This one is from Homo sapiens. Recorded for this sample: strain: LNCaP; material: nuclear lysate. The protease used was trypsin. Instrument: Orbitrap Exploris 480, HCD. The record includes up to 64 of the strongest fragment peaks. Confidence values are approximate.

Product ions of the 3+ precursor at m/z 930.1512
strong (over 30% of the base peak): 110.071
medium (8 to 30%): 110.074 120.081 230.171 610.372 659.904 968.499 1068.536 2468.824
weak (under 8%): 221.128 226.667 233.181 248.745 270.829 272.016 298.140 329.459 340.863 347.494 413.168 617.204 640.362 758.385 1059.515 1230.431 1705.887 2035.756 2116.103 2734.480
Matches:
1. [TMTpro]-SFTFK[TMTpro]VEEEDDAEHVLALT: 90%
Calculated monoisotopic mass: 2787.4464 Da
Error: -5.2 ppm
Share of listed intensity explained: 55%
Bonds covered: 5 of 18
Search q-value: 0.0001
Specificity: one end was not made by the enzyme
Residues whose order the peaks leave open: S1-T3, F4-K5, E7-D10, D11-E13, H14-T19
Peaks accounted for: {"H immonium": 110.071, "F immonium": 120.081, "b5++": 610.372, "b3": 640.362, "b6++": 659.904, "y9": 968.499, "b13++": 1068.536}